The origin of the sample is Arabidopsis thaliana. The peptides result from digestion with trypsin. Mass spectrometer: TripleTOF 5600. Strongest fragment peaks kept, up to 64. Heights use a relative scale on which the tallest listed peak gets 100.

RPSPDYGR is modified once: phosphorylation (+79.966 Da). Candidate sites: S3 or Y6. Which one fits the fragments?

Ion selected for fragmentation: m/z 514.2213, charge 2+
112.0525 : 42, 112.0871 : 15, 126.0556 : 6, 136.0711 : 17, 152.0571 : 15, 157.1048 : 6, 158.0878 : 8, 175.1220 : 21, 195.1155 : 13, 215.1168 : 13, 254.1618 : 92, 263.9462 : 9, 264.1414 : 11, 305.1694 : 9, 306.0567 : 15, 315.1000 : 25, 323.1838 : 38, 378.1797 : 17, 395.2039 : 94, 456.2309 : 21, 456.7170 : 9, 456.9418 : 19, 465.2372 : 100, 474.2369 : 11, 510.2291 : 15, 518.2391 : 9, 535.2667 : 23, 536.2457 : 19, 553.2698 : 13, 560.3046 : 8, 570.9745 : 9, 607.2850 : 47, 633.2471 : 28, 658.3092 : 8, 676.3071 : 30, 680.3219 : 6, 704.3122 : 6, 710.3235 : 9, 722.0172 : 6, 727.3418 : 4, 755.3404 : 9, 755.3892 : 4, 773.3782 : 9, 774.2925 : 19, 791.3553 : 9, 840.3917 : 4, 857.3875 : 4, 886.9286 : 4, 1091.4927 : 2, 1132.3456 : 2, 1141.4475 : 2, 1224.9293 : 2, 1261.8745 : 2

Site assignment: S3 (RPS(+79.97)PDYGR). A modification at S3 accounts for y3 at 395.2039, y5 at 607.2850 and b5 at 633.2471, whereas one at Y6 does not.

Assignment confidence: very strong
Peak labels:
| m/z | ion |
|---|---|
| 175.12 | y1 |
| 395.20 | y3 |
| 510.23 | y4 |
| 607.29 | y5 |
| 774.29 | y6 |
| 254.16 | b2 |
| 633.25 | b5 |
| 215.12 | y2-NH3 |
| 378.18 | y3-NH3 |
| 676.31 | y6-H3PO4 |
| 323.18 | b3-H3PO4 |
| 535.27 | b5-H3PO4 |
| 755.34 | b7-H3PO4 |
| 465.24 | precursor-H3PO4^2+ |
| 112.09 | imm(R-NH3) |